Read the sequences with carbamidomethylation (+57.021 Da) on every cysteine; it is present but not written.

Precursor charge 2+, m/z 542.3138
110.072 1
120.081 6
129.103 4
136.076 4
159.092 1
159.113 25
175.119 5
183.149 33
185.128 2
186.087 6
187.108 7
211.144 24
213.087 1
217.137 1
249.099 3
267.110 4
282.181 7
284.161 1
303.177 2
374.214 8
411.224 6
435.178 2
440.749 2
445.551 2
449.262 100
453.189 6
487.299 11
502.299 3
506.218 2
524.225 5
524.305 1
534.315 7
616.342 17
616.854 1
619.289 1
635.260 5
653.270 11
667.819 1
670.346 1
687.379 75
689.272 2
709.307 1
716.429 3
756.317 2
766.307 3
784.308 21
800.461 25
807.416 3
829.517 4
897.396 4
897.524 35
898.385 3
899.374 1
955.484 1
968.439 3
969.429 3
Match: SVPLAELAQR [very high, 99%]
Modified residues: none
Precursor error: +4.3 ppm
Observed mass: 1082.613 Da
Order taken from the database: S1-V2
Fragment annotation: 159.11 = a2 | 175.12 = y1 | 183.15 = internal PL-CO | 185.13 = internal LA | 187.11 = b2 | 211.14 = internal PL | 282.18 = internal PLA | 284.16 = b3 | 303.18 = y2 | 374.21 = y3 | 411.22 = internal PLAE | 440.75 = y8-NH3(2+) | 449.26 = y8(2+) | 487.30 = y4 | 524.31 = internal PLAEL | 616.34 = y5 | 670.35 = y6-NH3 | 687.38 = y6 | 800.46 = y7 | 897.52 = y8

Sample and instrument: The biological material was derived from Homo sapiens. The technique used to fragment the peptides was HCD.